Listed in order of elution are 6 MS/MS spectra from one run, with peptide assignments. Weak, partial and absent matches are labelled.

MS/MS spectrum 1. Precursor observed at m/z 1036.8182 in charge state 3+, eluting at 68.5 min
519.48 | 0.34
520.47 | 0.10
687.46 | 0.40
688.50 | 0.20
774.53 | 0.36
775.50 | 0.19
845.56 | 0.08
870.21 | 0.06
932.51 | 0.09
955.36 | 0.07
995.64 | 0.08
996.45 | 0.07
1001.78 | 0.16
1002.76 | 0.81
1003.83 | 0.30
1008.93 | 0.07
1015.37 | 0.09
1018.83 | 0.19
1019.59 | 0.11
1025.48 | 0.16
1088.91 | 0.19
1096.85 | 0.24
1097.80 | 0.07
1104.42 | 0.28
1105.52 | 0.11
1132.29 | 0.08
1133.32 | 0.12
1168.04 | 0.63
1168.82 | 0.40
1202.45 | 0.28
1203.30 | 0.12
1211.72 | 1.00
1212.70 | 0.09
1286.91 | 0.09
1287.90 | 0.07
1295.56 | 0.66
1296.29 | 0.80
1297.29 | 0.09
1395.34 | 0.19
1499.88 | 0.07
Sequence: (tmt)-GVGTPEPTNSAEEPEHAAN(deam)GSASPAPTQSS as its M+1 isotope [0.45] / (tmt)-GVGTPEPTN(deam)SAEEPEHAANGSASPAPTQSS as its M+1 isotope [0.15] / another sequence or form [0.40]
Interpreted peaks under the best match: b18++ at 1002.76, b25++ at 1295.56, b22++ at 1168.04, y7+ at 687.46, y8+ at 774.53, y5+ at 519.48, b23-H2O++ at 1202.45, y12+ at 1104.42, y7+ isotope at 688.50, y8+ isotope at 775.50, b20++ at 1088.91, y12+ isotope at 1105.52, y5+ isotope at 520.47, y10+ at 932.51, b21++ at 1132.29, y9+ at 845.56, y18++ at 870.21

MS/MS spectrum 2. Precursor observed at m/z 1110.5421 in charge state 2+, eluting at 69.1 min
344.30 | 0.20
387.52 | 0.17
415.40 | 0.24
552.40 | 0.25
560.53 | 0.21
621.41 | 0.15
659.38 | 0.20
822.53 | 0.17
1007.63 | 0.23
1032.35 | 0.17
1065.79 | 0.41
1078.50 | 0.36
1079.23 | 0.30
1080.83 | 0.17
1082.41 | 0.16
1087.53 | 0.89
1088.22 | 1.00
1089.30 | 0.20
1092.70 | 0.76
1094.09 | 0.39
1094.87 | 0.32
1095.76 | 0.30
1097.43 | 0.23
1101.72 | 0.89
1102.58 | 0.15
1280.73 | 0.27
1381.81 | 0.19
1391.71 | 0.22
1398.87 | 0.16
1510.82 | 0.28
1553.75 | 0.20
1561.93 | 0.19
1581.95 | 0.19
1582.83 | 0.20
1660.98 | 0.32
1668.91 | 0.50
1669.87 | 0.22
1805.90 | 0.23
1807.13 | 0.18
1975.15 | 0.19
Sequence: (tmt)-NAHSAT(fo)TWSGQYVGGAEAR [0.60] / (tmt)-NAHSATT(fo)WSGQYVGGAEAR [0.15] / (tmt)-NAHS(fo)ATTWSGQYVGGAEAR [0.10]
Organism: Streptomyces avidinii
Interpreted peaks under the best match: p-H2O++ at 1101.72, y16+ at 1668.91, b13+ at 1660.98, y14+ at 1510.82, y12+ at 1280.73, b3+ at 552.40, b2+ at 415.40, y17+ at 1805.90, y10+ at 1007.63, y16+ isotope at 1669.87, y6+ at 560.53, y15+ isotope at 1582.83, b1+ at 344.30, y7+ at 659.38, b17+ at 1975.15, y13+ at 1381.81, y15+ at 1581.95, b12+ at 1561.93, a2+ at 387.52, y8+ or b6-NH3+ at 822.53, b11+ at 1398.87, b4-H2O+ at 621.41

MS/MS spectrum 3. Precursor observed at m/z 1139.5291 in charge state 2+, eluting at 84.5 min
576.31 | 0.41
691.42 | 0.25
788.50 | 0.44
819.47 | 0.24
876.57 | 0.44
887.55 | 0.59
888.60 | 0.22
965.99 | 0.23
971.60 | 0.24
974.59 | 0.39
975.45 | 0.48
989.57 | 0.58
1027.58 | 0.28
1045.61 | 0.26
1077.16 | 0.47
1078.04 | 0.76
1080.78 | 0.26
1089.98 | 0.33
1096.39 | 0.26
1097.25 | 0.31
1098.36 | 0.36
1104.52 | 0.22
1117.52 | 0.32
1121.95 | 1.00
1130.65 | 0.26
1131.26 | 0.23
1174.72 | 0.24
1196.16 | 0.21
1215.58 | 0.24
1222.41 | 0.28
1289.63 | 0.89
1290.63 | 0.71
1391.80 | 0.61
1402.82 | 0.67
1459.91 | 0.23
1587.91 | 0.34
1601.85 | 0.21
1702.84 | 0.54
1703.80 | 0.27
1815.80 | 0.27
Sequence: (tmt)-AATGEEVSAEDLGGADLHC(triox)R [0.85] / another sequence or form [0.15]
Calculated monoisotopic mass: 2277.0382 Da
Organism: Mus musculus
Residues the ladder does not order: A1-E6, G14-A15, L17-R20
Interpreted peaks: b11+ at 1289.63, b11+ isotope at 1290.63, b12+ at 1402.82, y13+ at 1391.80, b7+ at 887.55, y9+ at 989.57, b16+ at 1702.84, y8+ at 876.57, b6+ at 788.50, y4+ at 576.31, b8+ at 974.59, b15+ at 1587.91, b9-H2O+ at 1027.58, b16+ isotope at 1703.80, b9+ at 1045.61, p-H2O++ at 1130.65, y5+ at 691.42, y9-H2O+ at 971.60, b10+ at 1174.72, y7+ at 819.47, y11-H2O+ at 1215.58, b13+ at 1459.91, b7+ isotope at 888.60, y10+ at 1104.52, y15-H2O+ at 1601.85

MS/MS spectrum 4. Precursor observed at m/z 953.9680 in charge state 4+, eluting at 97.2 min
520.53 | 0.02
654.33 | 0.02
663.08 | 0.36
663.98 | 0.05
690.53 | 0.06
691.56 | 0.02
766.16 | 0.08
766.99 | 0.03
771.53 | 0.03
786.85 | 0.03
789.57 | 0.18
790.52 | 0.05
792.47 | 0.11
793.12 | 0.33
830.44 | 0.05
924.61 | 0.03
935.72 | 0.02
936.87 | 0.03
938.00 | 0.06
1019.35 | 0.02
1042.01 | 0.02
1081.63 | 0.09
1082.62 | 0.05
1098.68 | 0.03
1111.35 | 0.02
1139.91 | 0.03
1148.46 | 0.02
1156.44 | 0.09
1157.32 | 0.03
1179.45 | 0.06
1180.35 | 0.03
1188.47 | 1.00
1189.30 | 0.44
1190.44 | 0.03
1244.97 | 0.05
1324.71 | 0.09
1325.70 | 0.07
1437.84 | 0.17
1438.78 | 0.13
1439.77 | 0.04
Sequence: (tmt)-SGNSDVYENEIPGGQYTNLHFQAHSM(ox)GLGSK(tmt) as its M+1 isotope [0.65] / (tmt)-SGNSDVYENEIPGGQYTN(deam)LHFQAHSM(ox)GLGSK(tmt) [0.05] / (tmt)-SGNSDVYENEIPGGQ(deam)YTNLHFQAHSM(ox)GLGSK(tmt) [0.05] / another sequence or form [0.25]
Interpreted peaks under the best match: y20++ at 1188.47, b10++ at 663.08, b6+ at 789.57, b11+ at 1437.84, b11+ isotope at 1438.78, y20+++ at 792.47, b8+ at 1081.63, b10+ at 1324.71, b10+ isotope at 1325.70, y21++ at 1244.97, b6+ isotope at 790.52, b6-H2O+ at 771.53, y7+ at 924.61, y19++ at 1139.91, y18++ at 1111.35, y3+ at 520.53

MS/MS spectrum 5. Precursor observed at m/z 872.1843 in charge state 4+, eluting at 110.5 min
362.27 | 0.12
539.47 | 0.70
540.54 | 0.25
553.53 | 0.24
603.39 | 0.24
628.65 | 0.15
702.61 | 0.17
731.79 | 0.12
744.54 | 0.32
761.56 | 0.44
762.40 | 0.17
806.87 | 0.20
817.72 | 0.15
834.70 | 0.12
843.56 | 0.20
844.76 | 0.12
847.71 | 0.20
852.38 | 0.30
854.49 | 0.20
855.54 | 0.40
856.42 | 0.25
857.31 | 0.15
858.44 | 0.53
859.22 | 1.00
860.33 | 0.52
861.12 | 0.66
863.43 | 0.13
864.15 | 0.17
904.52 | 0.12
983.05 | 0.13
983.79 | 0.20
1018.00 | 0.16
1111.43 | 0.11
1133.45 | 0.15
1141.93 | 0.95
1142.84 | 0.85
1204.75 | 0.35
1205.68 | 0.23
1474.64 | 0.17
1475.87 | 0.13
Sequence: (tmt)-SGDAAIVDM(ox)VPGK(tmt)PM(ox)C(cam)VESFSDYPPLGR [0.30] / another sequence or form [0.70]
Interpreted peaks: y18++ at 1141.93, y5+ at 539.47, b13++ at 858.44, y18+++ at 761.56, b10+ at 1204.75, b6+ at 744.54, y5+ isotope at 540.54, b9++ at 553.53, b10+ isotope at 1205.68, b7+ at 843.56, y6+ at 702.61, b23++ at 1474.64, y7+ at 817.72, y8+ at 904.52, b7+ isotope at 844.76

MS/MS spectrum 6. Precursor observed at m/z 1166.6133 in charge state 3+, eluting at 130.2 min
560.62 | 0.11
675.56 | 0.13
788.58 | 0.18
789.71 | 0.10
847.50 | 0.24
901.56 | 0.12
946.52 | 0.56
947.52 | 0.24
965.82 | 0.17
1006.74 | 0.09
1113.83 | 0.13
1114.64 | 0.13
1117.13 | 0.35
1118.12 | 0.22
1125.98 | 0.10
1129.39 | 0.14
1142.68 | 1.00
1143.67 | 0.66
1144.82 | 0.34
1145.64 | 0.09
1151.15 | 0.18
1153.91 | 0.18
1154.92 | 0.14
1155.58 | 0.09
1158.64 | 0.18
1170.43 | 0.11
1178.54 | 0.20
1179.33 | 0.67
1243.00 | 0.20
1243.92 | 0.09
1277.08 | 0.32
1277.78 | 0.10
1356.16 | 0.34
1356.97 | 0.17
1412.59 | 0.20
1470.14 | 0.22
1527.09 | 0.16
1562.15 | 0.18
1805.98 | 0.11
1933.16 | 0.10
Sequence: (tmt)-MADHYVPVPGGPN(deam)NNNYANVELILDIAK(tmt) [0.35] / (tmt)-MADHYVPVPGGPNNN(deam)NYANVELILDIAK(tmt) [0.15] / (tmt)-MADHYVPVPGGPNNNN(deam)YANVELILDIAK(tmt) [0.15] / (tmt)-MADHYVPVPGGPNN(deam)NNYANVELILDIAK(tmt) [0.15] / another sequence or form [0.20]
Interpreted peaks under the best match: b8+ at 1142.68, b8+ isotope at 1143.67, b6+ at 946.52, b23++ at 1356.16, y22++ at 1277.08, b6+ isotope at 947.52, b5+ at 847.50, b25++ at 1470.14, b20++ or y20++ at 1178.54, b24++ at 1412.59, y9+ or b21++ at 1243.00, y5+ at 788.58, b27++ at 1562.15, y4+ at 675.56, a8+ at 1114.64, y3+ at 560.62, y5+ isotope at 789.71, y15+ at 1933.16

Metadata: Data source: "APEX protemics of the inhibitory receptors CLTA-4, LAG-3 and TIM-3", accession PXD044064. Source organism: Mus musculus. Conditions of this sample: strain: CL4 TCR transgenic BALB/c; material: CD8+ cytotoxic T cells; medium: IL-2 medium; extract: streptavidin pull-down of APEX2 biotinylated proteins. The protease here was trypsin. Data were collected with CID fragmentation on Orbitrap Fusion. Expect fragment mass errors of up to 0.5 m/z.